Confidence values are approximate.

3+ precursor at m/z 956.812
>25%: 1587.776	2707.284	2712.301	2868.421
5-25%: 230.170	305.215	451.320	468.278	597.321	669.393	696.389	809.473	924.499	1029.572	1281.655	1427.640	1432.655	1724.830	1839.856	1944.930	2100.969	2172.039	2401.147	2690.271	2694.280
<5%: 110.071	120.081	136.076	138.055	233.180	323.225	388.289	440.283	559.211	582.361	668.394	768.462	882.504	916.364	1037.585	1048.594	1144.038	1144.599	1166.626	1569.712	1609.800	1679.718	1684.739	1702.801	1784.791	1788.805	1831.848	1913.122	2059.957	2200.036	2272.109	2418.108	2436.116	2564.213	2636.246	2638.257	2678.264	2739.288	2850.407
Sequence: [+304.2071]-YEVIDIEDGRDDDFNVSMK[+304.2071], 0.99
PTMs: a TMTpro tag on the N-terminus and a TMTpro tag on K19
Molecular formula: C112[13C]14H196N26[15N]4O43S
Intensity explained: 61%
Taxon: Rattus norvegicus
Measured neutral mass: 2867.414 Da
Order taken from the database: G9-D11
Identified fragments: y1+ at 451.32, y2+ at 582.36, y3+ at 669.39, y4+ at 768.46, y5+ at 882.50, y6+ at 1029.57, y7+ at 1144.60, y11+ at 1587.78, y12+ at 1702.80, y13+ at 1831.85, y14+ at 1944.93, y15+ at 2059.96, y17+ at 2272.11, y18+ at 2401.15, b1+ at 468.28, b2+ at 597.32, b3+ at 696.39, b4+ at 809.47, b5+ at 924.50, b6+ at 1037.59, b7+ at 1166.63, b8+ at 1281.66, b11+ at 1609.80, b12+ at 1724.83, b13+ at 1839.86, b15+ at 2100.97, b16+ at 2200.04, b17++ at 1144.04, b18+ at 2418.11, a1+ at 440.28, a3+ at 668.39, a16+ at 2172.04, p+ at 2868.42, Imm-F at 120.08, Imm-Y at 136.08, whole tag at 305.22

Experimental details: Organism: Rattus norvegicus. Sample conditions: material: hippocampus; time: young adult (8 weeks old at start); tmt mix: ethanol gavage and water gavage rats; fraction: 14. Cleavage enzyme: trypsin. MS instrument: Q Exactive HF.